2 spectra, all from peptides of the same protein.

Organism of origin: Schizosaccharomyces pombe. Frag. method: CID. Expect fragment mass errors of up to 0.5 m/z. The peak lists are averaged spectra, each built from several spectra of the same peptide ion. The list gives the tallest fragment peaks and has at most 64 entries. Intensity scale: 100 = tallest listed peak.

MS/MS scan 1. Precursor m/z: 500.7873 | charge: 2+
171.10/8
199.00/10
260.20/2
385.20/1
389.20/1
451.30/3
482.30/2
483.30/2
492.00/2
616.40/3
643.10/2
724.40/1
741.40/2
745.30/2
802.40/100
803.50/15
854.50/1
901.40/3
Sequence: VVGENLELK [0.99]
Fragment annotation:
171.10/8 <a(2)>
199.00/10 <b(2)>
260.20/2 <y(2)>
385.20/1 <b(4)>
389.20/1 <y(3)>
451.30/3 <y(8)++>
482.30/2 <unassigned>
483.30/2 <unassigned>
492.00/2 <precursor-H2O++>
616.40/3 <y(5)>
643.10/2 <unassigned>
724.40/1 <unassigned>
741.40/2 <b(7)>
745.30/2 <unassigned>
802.40/100 <y(7)>
803.50/15 <y(7) isotope>
854.50/1 <b(8)>
901.40/3 <y(8)>

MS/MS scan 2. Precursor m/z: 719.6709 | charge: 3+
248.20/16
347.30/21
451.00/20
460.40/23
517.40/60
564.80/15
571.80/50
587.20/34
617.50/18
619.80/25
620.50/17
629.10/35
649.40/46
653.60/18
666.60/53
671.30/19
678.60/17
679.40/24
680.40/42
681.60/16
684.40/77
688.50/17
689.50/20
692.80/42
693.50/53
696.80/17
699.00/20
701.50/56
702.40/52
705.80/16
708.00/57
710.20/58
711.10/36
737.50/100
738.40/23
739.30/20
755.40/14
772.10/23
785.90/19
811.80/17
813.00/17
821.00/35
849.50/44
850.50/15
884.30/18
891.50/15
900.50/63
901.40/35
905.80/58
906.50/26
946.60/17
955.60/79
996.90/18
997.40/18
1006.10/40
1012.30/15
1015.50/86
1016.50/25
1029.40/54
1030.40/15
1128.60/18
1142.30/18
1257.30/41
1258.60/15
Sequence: VNEDENAEQIDYGYGLVTK [0.99]
Fragment annotation:
248.20/16 <y(2)>
347.30/21 <y(3)>
451.00/20 <y(8)++>
460.40/23 <y(4)>
517.40/60 <y(5)>
564.80/15 <y(10)++>
571.80/50 <b(10)++>
587.20/34 <b(5)>
617.50/18 <unassigned>
619.80/25 <unassigned>
620.50/17 <b(11)-H2O++ or y(11)-NH3++>
629.10/35 <y(11)++ or b(11)++>
649.40/46 <unassigned>
653.60/18 <unassigned>
666.60/53 <unassigned>
671.30/19 <unassigned>
678.60/17 <unassigned>
679.40/24 <unassigned>
680.40/42 <y(6)>
681.60/16 <y(6) isotope>
684.40/77 <unassigned>
688.50/17 <unassigned>
689.50/20 <unassigned>
692.80/42 <unassigned>
693.50/53 <y(12)++>
696.80/17 <unassigned>
699.00/20 <unassigned>
701.50/56 <unassigned>
702.40/52 <unassigned>
705.80/16 <unassigned>
708.00/57 <unassigned>
710.20/58 <unassigned>
711.10/36 <unassigned>
737.50/100 <y(7)>
738.40/23 <y(7) isotope>
739.30/20 <unassigned>
755.40/14 <unassigned>
772.10/23 <unassigned>
785.90/19 <y(14)++>
811.80/17 <b(14)-H2O++>
813.00/17 <unassigned>
821.00/35 <b(14)++>
849.50/44 <b(15)++>
850.50/15 <unassigned>
884.30/18 <b(8)-NH3>
891.50/15 <unassigned>
900.50/63 <y(8)>
901.40/35 <unassigned>
905.80/58 <b(16)++>
906.50/26 <unassigned>
946.60/17 <b(17)-H2O++>
955.60/79 <b(17)++>
996.90/18 <unassigned>
997.40/18 <unassigned>
1006.10/40 <b(18)++>
1012.30/15 <unassigned>
1015.50/86 <y(9)>
1016.50/25 <y(9) isotope>
1029.40/54 <b(9) or y(18)++>
1030.40/15 <unassigned>
1128.60/18 <y(10)>
1142.30/18 <unassigned>
1257.30/41 <unassigned>
1258.60/15 <unassigned>

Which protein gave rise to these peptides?
Lanosterol 14-alpha demethylase erg11 (erg11, Q09736).

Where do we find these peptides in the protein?
VVGENLELK (321-329), VNEDENAEQIDYGYGLVTK (408-426).

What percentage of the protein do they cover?
28 of 495 residues, which is 6%.